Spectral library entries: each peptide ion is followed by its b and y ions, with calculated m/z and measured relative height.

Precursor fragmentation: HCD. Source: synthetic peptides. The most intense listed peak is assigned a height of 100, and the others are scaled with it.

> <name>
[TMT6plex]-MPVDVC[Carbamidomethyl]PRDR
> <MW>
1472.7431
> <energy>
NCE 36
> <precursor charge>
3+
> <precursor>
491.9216
Mass,abundance,ion
175.119,28,y1
272.154,9,y4++
290.146,4,y2
352.169,9,y5++
361.211,47,b1
401.703,100,y6++
458.263,3,b2
459.217,4,y7++
508.751,2,y8++
543.300,7,y4
557.277,52,y9++
592.810,1,b8++
650.323,11,b9++
672.359,99,b4
703.330,4,y5
771.427,12,b5
802.399,2,y6
917.426,3,y7
931.458,3,b6
1113.547,2,y9
//

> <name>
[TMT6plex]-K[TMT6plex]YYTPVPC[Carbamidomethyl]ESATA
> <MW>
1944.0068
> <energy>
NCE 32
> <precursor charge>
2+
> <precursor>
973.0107
Mass,abundance,ion
191.103,9,y2
262.140,2,y3
587.428,21,b1
605.865,100,b6++
638.245,2,y6
654.392,3,b7++
734.407,11,b8++
735.298,37,y7
750.491,13,b2
798.928,22,b9++
842.444,20,b10++
877.963,11,b11++
913.555,23,b3
928.487,8,b12++
931.419,3,y9
1014.602,44,b4
1032.467,1,y10
1111.655,3,b5
1210.724,85,b6
1596.850,1,b9
//

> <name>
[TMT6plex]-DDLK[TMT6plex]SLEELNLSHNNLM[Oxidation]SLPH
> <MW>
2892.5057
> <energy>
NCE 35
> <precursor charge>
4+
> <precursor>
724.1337
Mass,abundance,ion
156.077,46,y1
253.130,100,y2
345.197,4,b1
366.214,2,y3
453.246,2,y4
460.224,10,b2
465.787,6,b4++
509.303,6,b5++
539.759,4,y9++
565.845,9,b6++
583.275,1,y10++
600.281,1,y5
630.366,14,b7++
651.695,5,b13+++
689.709,17,b14+++
694.887,28,b8++
727.723,30,b15+++
751.429,14,b9++
765.418,15,b16+++
808.451,30,b10++
814.430,9,b17+++
827.408,2,y7
843.440,5,b18+++
864.993,10,b11++
908.509,10,b12++
941.451,2,y8
977.038,1,b13++
//

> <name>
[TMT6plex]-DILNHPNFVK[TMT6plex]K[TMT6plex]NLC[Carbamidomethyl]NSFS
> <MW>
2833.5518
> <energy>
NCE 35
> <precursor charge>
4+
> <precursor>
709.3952
Mass,abundance,ion
106.050,3,y1
253.118,8,y2
345.197,17,b1
411.737,15,b5++
458.281,21,b2
517.285,7,b7++
571.365,32,b3
590.819,4,b8++
671.705,15,y13+++
685.408,100,b4
703.424,4,b12+++
778.437,7,y9++
794.463,17,b14+++
822.467,29,b5
827.971,6,y10++
832.477,5,b15+++
861.488,7,b16+++
901.505,7,y11++
958.527,12,y12++
1007.053,47,y13++
//